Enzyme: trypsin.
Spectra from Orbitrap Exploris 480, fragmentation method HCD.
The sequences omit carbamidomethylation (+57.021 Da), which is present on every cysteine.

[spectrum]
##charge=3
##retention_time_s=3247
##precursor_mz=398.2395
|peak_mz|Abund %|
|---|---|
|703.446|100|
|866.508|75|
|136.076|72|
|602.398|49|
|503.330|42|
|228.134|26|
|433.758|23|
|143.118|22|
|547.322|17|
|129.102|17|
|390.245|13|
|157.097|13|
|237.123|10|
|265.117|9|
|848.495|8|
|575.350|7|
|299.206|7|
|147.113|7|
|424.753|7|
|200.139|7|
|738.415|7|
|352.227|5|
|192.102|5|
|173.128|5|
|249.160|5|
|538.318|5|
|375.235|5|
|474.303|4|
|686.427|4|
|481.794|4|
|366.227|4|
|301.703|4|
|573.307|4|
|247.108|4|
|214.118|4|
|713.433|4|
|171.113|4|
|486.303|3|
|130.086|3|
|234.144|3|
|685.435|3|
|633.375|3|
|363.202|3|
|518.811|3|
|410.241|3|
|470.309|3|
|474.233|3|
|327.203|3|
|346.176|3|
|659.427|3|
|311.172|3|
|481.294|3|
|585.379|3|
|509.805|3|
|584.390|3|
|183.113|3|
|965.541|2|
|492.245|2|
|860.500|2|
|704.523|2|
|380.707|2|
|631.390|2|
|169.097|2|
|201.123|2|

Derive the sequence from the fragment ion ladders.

With a charge of 3+, the precursor at m/z 398.2395 amounts to 1191.697 Da as a neutral molecule.

In the y series, reading runs from the C-terminus and begins at water plus a proton (19.018):
y1 147.113: +128.095 = K
y2 234.144: +87.031 = S
y3 390.245: +156.101 = R
y4 503.330: +113.085 = L/I
y5 602.398: +99.068 = V
y6 703.446: +101.048 = T
y7 866.508: +163.062 = Y
The last y ion falls 326.20 short of MH+, which corresponds to an unresolved gap

b series read N-terminus first; origin at a proton (1.007):
b(n) 157.097: +156.090 = maybe R, or G + V; order not shown
b(n) 214.118: +57.021 = G
b(n) 327.203: +113.085 = L/I

So far the sequence reads {156.090}GLYTVLRSK, with masses in place of the unread parts. L = Leu or Ile.

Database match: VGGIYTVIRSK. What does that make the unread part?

- VG: calculated 156.090, observed 156.090
Whole peptide: calculated 1191.698 Da, measured 1191.697.

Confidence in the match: 99%
Peak labels:
y6 703.446
y7 866.508
imm Y 136.076
y5 602.398
y4 503.330
int(GGI) 228.134
y7²⁺ 433.758
int(GI-CO) 143.118
y10²⁺ 547.322
a2 129.102
y3 390.245
b2 157.097
int(YT-CO) 237.123
int(YT) 265.117
y7-H2O 848.495
a4 299.206
y1 147.113
y7-H2O²⁺ 424.753
y6²⁺ 352.227
int(TV-CO) 173.128
y10-H2O²⁺ 538.318
y5²⁺ 301.703
b6-H2O 573.307
int(YT-H2O) 247.108
b3 214.118
int(GI) 171.113
y4-NH3 486.303
y1-NH3 130.086
y2 234.144
y6-H2O 685.435
y9²⁺ 518.811
int(TVIR) 470.309
b4 327.203
y8-H2O²⁺ 481.294
y9-H2O²⁺ 509.805
y5-H2O 584.390
int(TV-H2O) 183.113
int(TV) 201.123